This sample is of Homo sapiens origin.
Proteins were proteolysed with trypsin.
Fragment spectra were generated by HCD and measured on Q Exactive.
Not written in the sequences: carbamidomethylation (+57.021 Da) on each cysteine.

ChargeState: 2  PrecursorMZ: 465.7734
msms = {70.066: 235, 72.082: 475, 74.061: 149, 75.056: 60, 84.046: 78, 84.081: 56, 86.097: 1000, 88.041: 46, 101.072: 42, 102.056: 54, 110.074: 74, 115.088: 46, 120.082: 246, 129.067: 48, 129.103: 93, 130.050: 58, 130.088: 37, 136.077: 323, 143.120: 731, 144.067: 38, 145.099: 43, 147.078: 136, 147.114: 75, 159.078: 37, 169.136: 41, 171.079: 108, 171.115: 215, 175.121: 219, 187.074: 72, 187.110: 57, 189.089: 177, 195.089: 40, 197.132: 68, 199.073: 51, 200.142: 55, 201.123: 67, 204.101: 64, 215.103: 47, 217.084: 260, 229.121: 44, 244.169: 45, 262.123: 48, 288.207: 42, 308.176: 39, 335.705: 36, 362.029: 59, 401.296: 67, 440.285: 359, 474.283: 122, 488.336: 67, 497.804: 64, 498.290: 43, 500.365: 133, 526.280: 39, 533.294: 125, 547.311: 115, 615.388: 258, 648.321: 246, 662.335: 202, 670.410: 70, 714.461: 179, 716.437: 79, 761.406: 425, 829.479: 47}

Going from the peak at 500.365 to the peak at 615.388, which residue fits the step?
For a gap of 115.023, the match is aspartate (D), with residue mass 115.027.

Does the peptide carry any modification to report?
The answer is no.

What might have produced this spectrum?
TDVDVILR
Est. probability: 0.99

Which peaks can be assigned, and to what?
y1 at 175.121, y2 at 288.207, y3 at 401.296, y4 at 500.365, y5 at 615.388, y6 at 714.461, y7 at 829.479, b2 at 217.084, b2-H2O at 199.073, a1 at 74.061, a2 at 189.089, Imm-V at 72.082, Imm-L/I at 86.097, Imm-D at 88.041